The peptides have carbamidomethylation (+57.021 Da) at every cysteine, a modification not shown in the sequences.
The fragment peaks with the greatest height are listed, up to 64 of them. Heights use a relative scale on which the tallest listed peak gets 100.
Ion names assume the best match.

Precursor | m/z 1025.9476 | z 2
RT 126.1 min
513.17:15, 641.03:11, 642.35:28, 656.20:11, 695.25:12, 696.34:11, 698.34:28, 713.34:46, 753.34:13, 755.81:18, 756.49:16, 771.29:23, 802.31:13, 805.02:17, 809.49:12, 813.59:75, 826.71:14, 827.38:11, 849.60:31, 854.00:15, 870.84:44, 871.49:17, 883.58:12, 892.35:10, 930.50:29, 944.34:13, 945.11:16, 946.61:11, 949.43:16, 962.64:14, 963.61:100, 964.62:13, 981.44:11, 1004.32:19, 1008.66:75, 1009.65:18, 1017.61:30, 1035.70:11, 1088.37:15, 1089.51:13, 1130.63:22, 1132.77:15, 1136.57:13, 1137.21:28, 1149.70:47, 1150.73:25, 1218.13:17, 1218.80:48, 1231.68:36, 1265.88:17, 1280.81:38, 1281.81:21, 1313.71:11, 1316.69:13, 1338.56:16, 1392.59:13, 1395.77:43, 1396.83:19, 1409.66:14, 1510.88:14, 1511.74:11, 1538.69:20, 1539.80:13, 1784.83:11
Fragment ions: 641.03 = y10++ | 642.35 = y5 | 656.20 = b5 | 698.34 = y11++ | 713.34 = y6 | 753.34 = b6-H2O | 771.29 = b6 | 813.59 = y13++ | 849.60 = y7 | 870.84 = y14++ | 946.61 = y8-NH3 | 963.61 = y8 | 964.62 = y8 isotope | 1088.37 = b8 | 1089.51 = b8 isotope | 1149.70 = y9 | 1150.73 = y9 isotope | 1280.81 = y10 | 1281.81 = y10 isotope | 1338.56 = b10 | 1392.59 = b11-NH3 | 1395.77 = y11 | 1396.83 = y11 isotope | 1409.66 = b11 | 1510.88 = y12 | 1511.74 = y12 isotope | 1538.69 = b12 | 1539.80 = b12 isotope
Candidates:
#1 YFDDDDMWNK[Label:13C(6)15N(2)]AENMLK[Label:13C(6)15N(2)], probability 99%
Mods: a heavy SILAC label on K10 and a heavy SILAC label on K16
Chemical formula: C77[13C]12H127N17[15N]4O30S2
Calculated monoisotopic mass: 2049.8783 Da
Precursor error: +1.1 ppm
Matched intensity: 53%
Bonds covered: 11 of 15
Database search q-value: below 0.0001
Protein match: Threonine--tRNA ligase (thrS, A6QHL6)
Species: Staphylococcus aureus
Precursor neutral mass: 2049.881 Da

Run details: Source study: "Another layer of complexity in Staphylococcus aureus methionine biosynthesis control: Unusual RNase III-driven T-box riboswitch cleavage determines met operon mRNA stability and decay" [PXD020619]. The biological material was derived from Staphylococcus aureus subsp. aureus str. Newman. Digestion was done with trypsin. Fragmented using CID. Expect fragment mass errors of up to 0.5 m/z.